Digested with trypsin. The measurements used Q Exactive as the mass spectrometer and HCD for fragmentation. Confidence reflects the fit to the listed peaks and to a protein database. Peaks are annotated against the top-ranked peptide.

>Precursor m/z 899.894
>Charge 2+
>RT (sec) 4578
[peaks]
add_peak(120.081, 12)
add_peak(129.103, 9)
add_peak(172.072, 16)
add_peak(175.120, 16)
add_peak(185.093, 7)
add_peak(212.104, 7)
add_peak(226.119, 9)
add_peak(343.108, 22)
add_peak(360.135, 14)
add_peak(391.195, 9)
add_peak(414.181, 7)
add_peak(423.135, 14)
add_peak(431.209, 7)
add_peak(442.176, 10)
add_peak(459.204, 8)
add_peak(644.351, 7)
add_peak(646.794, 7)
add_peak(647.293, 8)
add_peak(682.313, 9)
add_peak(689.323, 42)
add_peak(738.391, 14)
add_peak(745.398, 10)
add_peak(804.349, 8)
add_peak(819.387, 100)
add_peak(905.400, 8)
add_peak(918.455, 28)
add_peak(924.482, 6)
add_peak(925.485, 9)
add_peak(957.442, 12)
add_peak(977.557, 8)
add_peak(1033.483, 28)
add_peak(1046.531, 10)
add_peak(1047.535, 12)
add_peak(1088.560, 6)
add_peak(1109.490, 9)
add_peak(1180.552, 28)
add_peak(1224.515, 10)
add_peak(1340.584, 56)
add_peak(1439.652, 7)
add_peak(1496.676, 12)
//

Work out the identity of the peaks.
175.120 is y1; 391.195 is y3; 819.387 is y7; 918.455 is y8; 1033.483 is y9; 1180.552 is y10; 1340.584 is y11; 1439.652 is y12; 1496.676 is y13; 172.072 is b2; 360.135 is b4; 459.204 is b5; 343.108 is b4-NH3; 442.176 is b5-NH3; 431.209 is a5; 423.135 is int. C[Carbamidomethyl]FD; 120.081 is F immonium

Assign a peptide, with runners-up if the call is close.
GNMGVC[Carbamidomethyl]FDVPTTESER
How sure: very strong

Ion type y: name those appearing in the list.
y1, y3, y7, y8, y9, y10, y11, y12 and y13.

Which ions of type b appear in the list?
b2, b4 and b5.

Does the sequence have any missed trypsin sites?
Count: 0.